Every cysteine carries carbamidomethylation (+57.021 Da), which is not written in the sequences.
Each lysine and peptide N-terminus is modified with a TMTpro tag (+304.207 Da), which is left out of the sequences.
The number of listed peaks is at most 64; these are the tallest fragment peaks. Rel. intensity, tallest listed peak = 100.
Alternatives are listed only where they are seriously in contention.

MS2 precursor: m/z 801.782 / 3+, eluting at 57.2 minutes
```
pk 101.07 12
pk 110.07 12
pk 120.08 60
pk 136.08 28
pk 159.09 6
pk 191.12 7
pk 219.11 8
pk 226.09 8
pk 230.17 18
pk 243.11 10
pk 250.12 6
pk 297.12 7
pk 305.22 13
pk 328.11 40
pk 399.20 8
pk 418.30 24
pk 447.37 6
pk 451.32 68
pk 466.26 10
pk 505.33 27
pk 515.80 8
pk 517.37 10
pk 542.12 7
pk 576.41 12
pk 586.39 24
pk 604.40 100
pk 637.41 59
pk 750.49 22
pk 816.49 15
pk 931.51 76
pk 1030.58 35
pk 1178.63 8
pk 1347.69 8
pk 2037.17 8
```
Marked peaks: 451.32 [y1], 637.41 [y2], 750.49 [y3], 418.30 [b1], 505.33 [b2], 604.40 [b3], 931.51 [b6], 1030.58 [b7], 586.39 [b3-H2O], 576.41 [a3], 191.12 [internal FA-CO], 219.11 [internal FA], 243.11 [internal QN], 328.11 [internal PDD], 101.07 [imm(Q)], 120.08 [imm(F)], 136.08 [imm(Y)], 159.09 [imm(W)], 305.22 [whole tag]
Candidate sequences:
1. LSVPDDVFAQNYIWK, confident
Modifications: only the fixed ones; Elemental formula: C101[13C]14H173N21[15N]4O30; Theoretical neutral mass: 2402.3131 Da; Bonds covered: 8 of 14; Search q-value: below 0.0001; Protein: CUB and sushi domain-containing protein 3 (Csmd3, Q80T79); Location: 3488-3502; Precursor neutral mass: 2402.324 Da

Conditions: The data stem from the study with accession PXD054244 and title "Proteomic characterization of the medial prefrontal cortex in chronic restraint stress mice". The specimen is from Mus musculus. Recorded for this sample: material: medial prefrontal cortex. Digestion enzyme: trypsin. Run on Orbitrap Fusion Lumos.